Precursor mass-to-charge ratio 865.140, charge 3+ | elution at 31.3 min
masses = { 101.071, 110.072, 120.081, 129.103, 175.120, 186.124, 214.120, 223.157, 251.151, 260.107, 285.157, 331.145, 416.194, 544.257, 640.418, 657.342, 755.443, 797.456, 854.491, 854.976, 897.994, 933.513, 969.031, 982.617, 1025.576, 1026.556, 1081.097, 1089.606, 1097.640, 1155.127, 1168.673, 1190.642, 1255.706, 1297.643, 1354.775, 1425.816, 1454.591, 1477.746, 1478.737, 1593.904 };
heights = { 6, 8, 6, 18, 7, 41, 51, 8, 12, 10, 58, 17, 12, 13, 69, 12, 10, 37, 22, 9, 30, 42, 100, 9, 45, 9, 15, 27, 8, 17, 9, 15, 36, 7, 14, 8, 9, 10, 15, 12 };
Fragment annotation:
| m/z | ion |
|---|---|
| 175.120 | y1 |
| 640.418 | y6 |
| 755.443 | y7 |
| 982.617 | y9 |
| 1097.640 | y10 |
| 1168.673 | y11 |
| 1255.706 | y12 |
| 1354.775 | y13 |
| 1425.816 | y14 |
| 1593.904 | y16 |
| 797.456 | y16^2+ |
| 897.994 | y18^2+ |
| 933.513 | y19^2+ |
| 969.031 | y20^2+ |
| 1025.576 | y21^2+ |
| 1089.606 | y22^2+ |
| 1155.127 | y23^2+ |
| 1190.642 | y24^2+ |
| 214.120 | b2 |
| 285.157 | b3 |
| 416.194 | b4 |
| 544.257 | b5 |
| 657.342 | b6 |
| 1081.097 | y22-NH3^2+ |
| 1478.737 | b16-H2O |
| 186.124 | a2 |
| 260.107 | internal MQ |
| 331.145 | internal AMQ |
| 101.071 | Q immonium |
Proposed sequence: NVAMQIAASNPAAVSADKVDPALIAR - 0.99
Chemical formula: C111H189N33O36S | Intensity explained: 86% | Cleavages seen: 17 of 25 | Protein: Elongation factor Ts (tsf, Q72DQ6) | Taxon: Nitratidesulfovibrio vulgaris | Measured neutral mass: 2592.398 Da

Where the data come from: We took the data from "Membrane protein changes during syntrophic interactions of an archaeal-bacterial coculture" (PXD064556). Species in the dataset: Nitratidesulfovibrio vulgaris str. Hildenborough and Methanococcus maripaludis S2. The peptides result from digestion with trypsin. Instrument used: Orbitrap Exploris 480. Fragmentation used: HCD.